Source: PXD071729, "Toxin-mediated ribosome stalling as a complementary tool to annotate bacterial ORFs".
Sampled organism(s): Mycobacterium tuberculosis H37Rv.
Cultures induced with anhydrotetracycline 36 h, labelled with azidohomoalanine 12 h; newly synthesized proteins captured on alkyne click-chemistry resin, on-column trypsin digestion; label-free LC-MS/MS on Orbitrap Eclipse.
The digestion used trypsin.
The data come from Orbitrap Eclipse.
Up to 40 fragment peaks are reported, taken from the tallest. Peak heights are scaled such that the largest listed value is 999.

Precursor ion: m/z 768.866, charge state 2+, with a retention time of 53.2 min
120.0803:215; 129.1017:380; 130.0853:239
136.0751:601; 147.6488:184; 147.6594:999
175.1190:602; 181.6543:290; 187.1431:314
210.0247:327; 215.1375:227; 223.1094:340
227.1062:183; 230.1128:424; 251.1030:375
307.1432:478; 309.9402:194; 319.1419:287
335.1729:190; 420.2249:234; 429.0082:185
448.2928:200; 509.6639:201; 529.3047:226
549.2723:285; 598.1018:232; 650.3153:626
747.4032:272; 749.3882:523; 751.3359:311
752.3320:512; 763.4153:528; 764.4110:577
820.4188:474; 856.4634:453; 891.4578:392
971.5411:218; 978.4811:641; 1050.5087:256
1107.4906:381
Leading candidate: LTDDNSAAVTEIC(cam)K
Estimated probability: 0.99
Runners-up: none
Elemental formula: C62H105N17O26S | Theoretical neutral mass: 1535.7137 Da | Share of listed intensity explained: 36% | Backbone bonds with an ion: 9 of 13 | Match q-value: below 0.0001 | From protein: Probable transcriptional regulatory protein (Probably LuxR/UhpA-family) (Rv0386, O53720) | Location: 364-377 | Taxon: Mycobacterium tuberculosis | Neutral mass: 1535.717 Da
Peak identities: 129.1017 y1-H2O+, 130.0853 y1-NH3+, 187.1431 a2+, 215.1375 b2+, 230.1128 internal SAA, 307.1432 y2+, 420.2249 y3+, 549.2723 y4+, 650.3153 y5+, 749.3882 y6+, 820.4188 y7+, 891.4578 y8+, 978.4811 y9+